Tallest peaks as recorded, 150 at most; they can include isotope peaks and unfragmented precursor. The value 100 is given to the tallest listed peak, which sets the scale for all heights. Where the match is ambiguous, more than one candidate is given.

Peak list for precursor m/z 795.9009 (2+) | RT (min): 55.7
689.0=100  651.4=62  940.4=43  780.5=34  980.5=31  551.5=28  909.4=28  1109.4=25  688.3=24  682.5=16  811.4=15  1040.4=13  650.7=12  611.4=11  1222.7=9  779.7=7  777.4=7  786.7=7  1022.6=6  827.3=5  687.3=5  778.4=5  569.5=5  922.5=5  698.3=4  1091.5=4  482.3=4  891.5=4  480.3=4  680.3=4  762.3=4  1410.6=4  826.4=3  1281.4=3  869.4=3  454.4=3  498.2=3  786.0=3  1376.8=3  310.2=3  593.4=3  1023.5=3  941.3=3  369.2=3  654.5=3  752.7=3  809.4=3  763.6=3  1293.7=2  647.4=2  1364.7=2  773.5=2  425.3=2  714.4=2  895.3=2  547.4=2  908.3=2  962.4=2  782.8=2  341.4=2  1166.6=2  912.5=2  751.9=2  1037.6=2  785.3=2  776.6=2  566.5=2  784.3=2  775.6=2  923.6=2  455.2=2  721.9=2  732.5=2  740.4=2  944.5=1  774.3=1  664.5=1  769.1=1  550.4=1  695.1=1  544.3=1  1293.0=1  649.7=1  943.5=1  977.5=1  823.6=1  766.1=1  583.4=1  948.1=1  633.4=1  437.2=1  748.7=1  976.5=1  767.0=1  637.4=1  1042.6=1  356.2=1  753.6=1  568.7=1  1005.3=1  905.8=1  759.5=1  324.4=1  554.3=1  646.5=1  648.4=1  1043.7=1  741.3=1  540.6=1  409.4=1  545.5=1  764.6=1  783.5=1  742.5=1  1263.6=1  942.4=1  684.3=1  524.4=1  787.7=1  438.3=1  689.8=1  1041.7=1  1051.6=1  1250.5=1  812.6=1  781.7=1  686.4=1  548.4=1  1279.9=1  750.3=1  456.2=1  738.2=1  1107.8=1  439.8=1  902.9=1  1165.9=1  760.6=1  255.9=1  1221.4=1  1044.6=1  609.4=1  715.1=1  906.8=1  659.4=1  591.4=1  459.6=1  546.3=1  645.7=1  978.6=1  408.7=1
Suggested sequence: LLAALEAEEPEDER(+6), 0.99
Modified residues: a heavy SILAC label on R14 | Share of listed intensity explained: 46% | Cleavages seen: 11 of 13 | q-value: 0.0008 | Protein match: Heterogeneous nuclear ribonucleoprotein U-like protein 1 (Hnrnpul1, Q8VDM6) | Protein positions: 33-46 | Protein's organism: Mus musculus | Precursor neutral mass: 1589.787 Da | Order taken from the database: P10-E11
What each peak is:
- y2, 310.2
- b4, 369.2
- y3, 425.3
- a5, 454.4
- b5, 482.3
- b6-18, 593.4
- b6, 611.4
- y11(2+), 647.4
- y5, 651.4
- a7, 654.5
- b7, 682.5
- y6, 780.5
- y6+i, 781.7
- b8, 811.4
- b8+i, 812.6
- y7-18, 891.5
- y7, 909.4
- b9-18, 922.5
- b9-18+i, 923.6
- b9, 940.4
- b9+i, 941.3
- y8-18, 962.4
- y8, 980.5
- y9-18, 1091.5
- y9, 1109.4
- y10, 1222.7
- y11, 1293.7
- y12, 1364.7
- b13, 1410.6

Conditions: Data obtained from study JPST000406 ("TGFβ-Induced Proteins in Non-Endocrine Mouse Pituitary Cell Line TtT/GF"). The specimen is from Mus musculus. Recorded for this sample: strain: TtT/GF; material: cultured cells; silac mix: vehicle (light) and SB431542 TGFβ receptor I inhibitor (heavy); fraction: fraction 20. The sample was digested using trypsin. Acquisition was done on LTQ Orbitrap. Fragment masses are of low resolution, good to about 0.5 m/z.